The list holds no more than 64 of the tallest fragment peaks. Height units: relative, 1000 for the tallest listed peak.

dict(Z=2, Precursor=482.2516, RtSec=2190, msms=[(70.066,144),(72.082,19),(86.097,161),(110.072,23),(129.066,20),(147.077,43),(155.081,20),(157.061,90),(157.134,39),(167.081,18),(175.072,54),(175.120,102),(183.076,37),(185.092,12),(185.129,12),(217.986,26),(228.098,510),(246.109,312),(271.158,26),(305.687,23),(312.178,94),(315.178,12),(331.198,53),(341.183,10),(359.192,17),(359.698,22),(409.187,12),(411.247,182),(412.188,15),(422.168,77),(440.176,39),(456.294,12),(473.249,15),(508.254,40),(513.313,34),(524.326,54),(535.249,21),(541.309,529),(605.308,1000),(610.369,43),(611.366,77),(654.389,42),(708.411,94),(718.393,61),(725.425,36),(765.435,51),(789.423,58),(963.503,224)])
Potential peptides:
1) SSALPVM[Oxidation]SR | 99%
Modified residues: oxidation on M7
Chemical formula: C39H70N12O14S
Monoisotopic mass: 962.4855 Da
Matched intensity: 72%
Cleavages seen: 6 of 8
From protein: Limb region 1 protein homolog (LMBR1, Q8WVP7)
Protein's organism: Homo sapiens
Order not fixed by the main ion series: M7-S8
Identified fragments:
  605.31 y5
  541.31 y5-CH4SO
  228.10 b3-H2O
  246.11 b3
  86.10 L/I immonium
  70.07 P immonium
  175.12 y1
  157.06 b2-H2O
  718.39 y6
  789.42 y7
  175.07 b2
  331.20 a4
  147.08 a2
  654.39 y6-CH4SO
  508.25 y4
  157.13 int AL-CO
  359.70 y6^2+
  72.08 V immonium
  359.19 b4
  473.25 p-H2O^2+
  409.19 y3
  185.13 int AL
  341.18 b4-H2O

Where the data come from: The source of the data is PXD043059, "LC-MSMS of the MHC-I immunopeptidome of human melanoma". Organism(s): Homo sapiens. Experimental condition: extract: MHC class I immunoprecipitated peptides. Prep note: protease digestion skipped. MS instrument: orbitrap.